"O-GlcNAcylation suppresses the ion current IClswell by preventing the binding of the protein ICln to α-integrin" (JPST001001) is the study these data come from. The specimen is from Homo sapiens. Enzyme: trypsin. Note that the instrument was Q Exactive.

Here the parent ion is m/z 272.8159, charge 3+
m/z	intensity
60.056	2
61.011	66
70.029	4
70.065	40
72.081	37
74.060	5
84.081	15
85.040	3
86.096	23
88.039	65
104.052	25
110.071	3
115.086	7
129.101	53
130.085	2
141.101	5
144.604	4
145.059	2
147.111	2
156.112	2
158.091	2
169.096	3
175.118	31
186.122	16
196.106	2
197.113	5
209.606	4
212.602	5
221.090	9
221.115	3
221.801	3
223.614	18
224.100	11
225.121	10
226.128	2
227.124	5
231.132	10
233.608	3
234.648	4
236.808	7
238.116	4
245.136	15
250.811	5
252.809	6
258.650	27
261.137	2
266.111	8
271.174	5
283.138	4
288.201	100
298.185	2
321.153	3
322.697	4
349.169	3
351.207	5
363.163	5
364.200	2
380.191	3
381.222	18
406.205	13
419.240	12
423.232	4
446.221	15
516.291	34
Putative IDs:
1. DGKPMLR [0.99]
Modifications: none; Molecular formula: C34H61N11O10S; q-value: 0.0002
Matched peaks: 288.201 y2 | 88.039 a1 | 70.065 Imm-P | 516.291 y4 | 175.118 y1 | 258.650 y4++ | 104.052 Imm-M | 86.096 Imm-L/I | 186.122 GK internal | 84.081 Imm-K-NH3 | 419.240 y3 | 351.207 y6++ | 271.174 y2-NH3 | 322.697 y5++ | 144.604 y2++ | 283.138 b3-H2O | 380.191 b4-H2O | 158.091 y1-NH3 | 145.059 a2